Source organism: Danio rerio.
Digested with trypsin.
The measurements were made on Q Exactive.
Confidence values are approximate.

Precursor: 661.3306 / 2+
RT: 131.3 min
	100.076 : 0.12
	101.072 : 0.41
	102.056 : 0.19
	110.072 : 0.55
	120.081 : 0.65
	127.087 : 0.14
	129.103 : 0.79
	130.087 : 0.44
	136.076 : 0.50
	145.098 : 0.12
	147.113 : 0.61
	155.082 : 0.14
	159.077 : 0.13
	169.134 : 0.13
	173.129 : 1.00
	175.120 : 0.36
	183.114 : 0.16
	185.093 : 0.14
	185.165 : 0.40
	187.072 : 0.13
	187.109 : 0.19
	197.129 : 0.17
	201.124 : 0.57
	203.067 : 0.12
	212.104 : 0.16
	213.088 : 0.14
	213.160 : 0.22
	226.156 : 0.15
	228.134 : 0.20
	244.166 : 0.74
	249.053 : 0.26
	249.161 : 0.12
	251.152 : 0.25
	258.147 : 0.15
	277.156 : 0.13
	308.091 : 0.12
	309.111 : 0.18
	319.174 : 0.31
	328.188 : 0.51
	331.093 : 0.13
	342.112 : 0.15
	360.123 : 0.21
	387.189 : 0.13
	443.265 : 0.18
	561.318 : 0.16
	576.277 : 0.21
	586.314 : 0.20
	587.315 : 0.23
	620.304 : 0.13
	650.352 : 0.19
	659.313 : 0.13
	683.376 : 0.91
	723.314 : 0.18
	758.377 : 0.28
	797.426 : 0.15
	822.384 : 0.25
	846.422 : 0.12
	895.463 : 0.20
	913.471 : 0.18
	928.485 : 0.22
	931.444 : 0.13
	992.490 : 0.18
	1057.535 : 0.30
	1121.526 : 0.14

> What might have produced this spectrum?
{"TVEGIVM(+15.99)AADGSR": "90%"}

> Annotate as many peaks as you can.
173.129 -> a2, 201.124 -> b2, 175.120 -> y1, 319.174 -> y3, 1057.535 -> y11-CH4SO, 822.384 -> y8, 928.485 -> y10-CH4SO, 576.277 -> y6, 102.056 -> immonium E, 723.314 -> y7, 992.490 -> y10, 183.114 -> b2-H2O, 1121.526 -> y11, 659.313 -> y7-CH4SO, 387.189 -> b4

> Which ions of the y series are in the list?
y1, y3, y6, y7, y8, y10 and y11.

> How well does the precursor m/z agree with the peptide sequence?
Calculated m/z: 661.3245; error: +9.3 ppm.

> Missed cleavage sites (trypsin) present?
None.